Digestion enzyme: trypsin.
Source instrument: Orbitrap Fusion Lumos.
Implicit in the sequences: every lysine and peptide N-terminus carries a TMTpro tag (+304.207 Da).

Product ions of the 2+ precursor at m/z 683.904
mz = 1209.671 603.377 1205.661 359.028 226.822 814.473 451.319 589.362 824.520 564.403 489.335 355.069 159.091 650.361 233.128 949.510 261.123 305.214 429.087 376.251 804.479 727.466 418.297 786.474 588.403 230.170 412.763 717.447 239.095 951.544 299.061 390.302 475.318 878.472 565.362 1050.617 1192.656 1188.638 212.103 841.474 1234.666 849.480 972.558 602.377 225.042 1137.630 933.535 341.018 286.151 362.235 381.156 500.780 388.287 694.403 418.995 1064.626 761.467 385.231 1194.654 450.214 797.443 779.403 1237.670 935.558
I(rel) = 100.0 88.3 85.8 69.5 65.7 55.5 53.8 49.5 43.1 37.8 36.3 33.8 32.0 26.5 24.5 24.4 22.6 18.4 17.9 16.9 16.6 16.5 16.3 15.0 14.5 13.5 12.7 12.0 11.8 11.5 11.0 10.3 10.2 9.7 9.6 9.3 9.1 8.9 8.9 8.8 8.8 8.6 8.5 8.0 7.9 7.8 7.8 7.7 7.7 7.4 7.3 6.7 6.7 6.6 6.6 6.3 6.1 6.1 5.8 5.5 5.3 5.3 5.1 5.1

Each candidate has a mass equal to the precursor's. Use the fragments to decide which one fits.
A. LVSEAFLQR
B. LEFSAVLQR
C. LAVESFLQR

C. Matched ions (b and y): 5 for A, 5 for B and 11 for C.

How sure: secure, 99%
Ions assigned:
y2-NH3	286.151
tag ion	305.214
a1	390.302
b1	418.297
b2	489.335
b3	588.403
y5	650.361
b4	717.447
y6	779.403
b5-H2O	786.474
b5	804.479
y7	878.472
b6-H2O	933.535
y8	949.510
b6	951.544
b7	1064.626
Probably mixed in: GINPYPYVFENK/3 at m/z 683.72, with y1 451.319, b2 475.318, y2 565.362, b3 589.362, y3 694.403, y4 841.474, b5 849.480